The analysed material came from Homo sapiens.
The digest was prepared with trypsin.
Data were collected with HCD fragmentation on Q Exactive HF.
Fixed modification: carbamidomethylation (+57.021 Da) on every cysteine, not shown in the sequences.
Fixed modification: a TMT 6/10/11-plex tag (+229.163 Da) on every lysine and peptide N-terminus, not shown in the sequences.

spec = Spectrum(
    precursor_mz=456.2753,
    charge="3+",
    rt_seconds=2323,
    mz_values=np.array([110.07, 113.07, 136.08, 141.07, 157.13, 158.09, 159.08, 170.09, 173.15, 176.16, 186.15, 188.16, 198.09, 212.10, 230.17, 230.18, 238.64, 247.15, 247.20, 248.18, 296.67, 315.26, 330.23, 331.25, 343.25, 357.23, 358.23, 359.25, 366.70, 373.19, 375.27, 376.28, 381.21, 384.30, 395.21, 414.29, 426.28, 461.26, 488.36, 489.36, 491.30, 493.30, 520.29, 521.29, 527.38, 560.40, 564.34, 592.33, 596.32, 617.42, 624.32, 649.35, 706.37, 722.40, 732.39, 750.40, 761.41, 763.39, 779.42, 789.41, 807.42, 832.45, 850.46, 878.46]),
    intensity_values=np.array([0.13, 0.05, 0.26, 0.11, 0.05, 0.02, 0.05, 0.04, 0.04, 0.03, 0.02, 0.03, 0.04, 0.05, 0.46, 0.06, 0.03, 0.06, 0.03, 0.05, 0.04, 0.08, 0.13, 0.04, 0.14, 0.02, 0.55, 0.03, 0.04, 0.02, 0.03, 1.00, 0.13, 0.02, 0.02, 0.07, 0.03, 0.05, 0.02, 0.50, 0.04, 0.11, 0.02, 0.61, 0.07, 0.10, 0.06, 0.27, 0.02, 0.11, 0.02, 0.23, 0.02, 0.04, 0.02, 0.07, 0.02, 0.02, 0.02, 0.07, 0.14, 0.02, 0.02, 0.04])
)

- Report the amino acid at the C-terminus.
  Lysine, symbol K.

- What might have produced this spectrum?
  QYAGTGALK 0.99

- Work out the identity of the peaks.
  m/z 376.28: y1
m/z 521.29: b2
m/z 358.23: b1
m/z 489.36: y2
m/z 230.17: intact tag
m/z 592.33: b3
m/z 136.08: immonium Y
m/z 649.35: b4
m/z 807.42: b6
m/z 330.23: a1
m/z 617.42: y4
m/z 493.30: a2
m/z 141.07: GT-18 internal
m/z 560.40: y3
m/z 750.40: b5
m/z 789.41: b6-18
m/z 564.34: a3
m/z 159.08: GT internal
m/z 722.40: a5
m/z 878.46: b7
m/z 359.25: y1-17
m/z 850.46: a7
m/z 732.39: b5-18
m/z 779.42: a6

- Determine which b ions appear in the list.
  b1, b2, b3, b4, b5, b6 and b7.

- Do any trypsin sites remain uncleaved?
  There are none.